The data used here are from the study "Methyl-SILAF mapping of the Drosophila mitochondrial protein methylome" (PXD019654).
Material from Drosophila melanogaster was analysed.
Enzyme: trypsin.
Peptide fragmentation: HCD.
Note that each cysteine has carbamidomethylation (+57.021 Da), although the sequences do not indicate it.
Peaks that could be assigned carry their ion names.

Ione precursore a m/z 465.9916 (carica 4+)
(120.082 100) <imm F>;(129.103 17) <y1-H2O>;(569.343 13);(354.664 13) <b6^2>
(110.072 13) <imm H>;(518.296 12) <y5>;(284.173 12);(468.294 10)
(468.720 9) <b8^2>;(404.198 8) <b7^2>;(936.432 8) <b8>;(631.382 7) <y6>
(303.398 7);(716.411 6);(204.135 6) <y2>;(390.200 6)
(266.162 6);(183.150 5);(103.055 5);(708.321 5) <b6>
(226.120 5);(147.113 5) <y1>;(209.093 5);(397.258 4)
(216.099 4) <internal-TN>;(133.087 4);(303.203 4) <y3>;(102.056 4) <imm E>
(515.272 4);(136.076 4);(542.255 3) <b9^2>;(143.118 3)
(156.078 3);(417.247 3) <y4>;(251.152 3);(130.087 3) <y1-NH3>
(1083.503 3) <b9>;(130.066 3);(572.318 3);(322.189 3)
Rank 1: RGHENNVEFFLTNVGK (firm, 99%)
Mods: none | Theoretical neutral mass: 1859.9278 Da | Error: +5.1 ppm | Matched intensity: 67%